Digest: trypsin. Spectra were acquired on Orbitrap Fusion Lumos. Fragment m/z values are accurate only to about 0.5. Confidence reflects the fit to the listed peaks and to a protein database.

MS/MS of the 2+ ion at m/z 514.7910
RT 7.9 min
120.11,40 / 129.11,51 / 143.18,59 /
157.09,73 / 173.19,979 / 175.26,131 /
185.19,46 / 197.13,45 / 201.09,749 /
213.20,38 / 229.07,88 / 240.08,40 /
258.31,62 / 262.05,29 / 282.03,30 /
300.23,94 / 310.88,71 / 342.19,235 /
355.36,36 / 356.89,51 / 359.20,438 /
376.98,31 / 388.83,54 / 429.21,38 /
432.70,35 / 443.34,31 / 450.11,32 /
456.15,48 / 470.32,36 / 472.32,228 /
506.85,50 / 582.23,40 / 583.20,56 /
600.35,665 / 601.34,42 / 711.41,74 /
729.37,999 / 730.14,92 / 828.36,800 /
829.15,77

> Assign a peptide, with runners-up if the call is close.
SLVEQLPSR 99%

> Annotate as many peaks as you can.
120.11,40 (none) / 129.11,51 (none) / 143.18,59 (none) /
157.09,73 (y1-H2O) / 173.19,979 (a2) / 175.26,131 (y1) /
185.19,46 (none) / 197.13,45 (none) / 201.09,749 (b2) /
213.20,38 (none) / 229.07,88 (none) / 240.08,40 (none) /
258.31,62 (none) / 262.05,29 (y2) / 282.03,30 (none) /
300.23,94 (b3) / 310.88,71 (none) / 342.19,235 (y3-NH3) /
355.36,36 (none) / 356.89,51 (none) / 359.20,438 (y3) /
376.98,31 (none) / 388.83,54 (none) / 429.21,38 (b4) /
432.70,35 (none) / 443.34,31 (none) / 450.11,32 (none) /
456.15,48 (none) / 470.32,36 (none) / 472.32,228 (y4) /
506.85,50 (none) / 582.23,40 (none) / 583.20,56 (none) /
600.35,665 (y5) / 601.34,42 (y5 M+1) / 711.41,74 (y6-H2O) /
729.37,999 (y6) / 730.14,92 (none) / 828.36,800 (y7) /
829.15,77 (none)

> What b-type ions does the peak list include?
b2, b3 and b4.

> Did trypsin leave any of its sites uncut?
Missed cleavages: none.

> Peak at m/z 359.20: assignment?
At m/z 359.20 the ion is y3, which denotes the last 3 residues (PSR), charge 1+.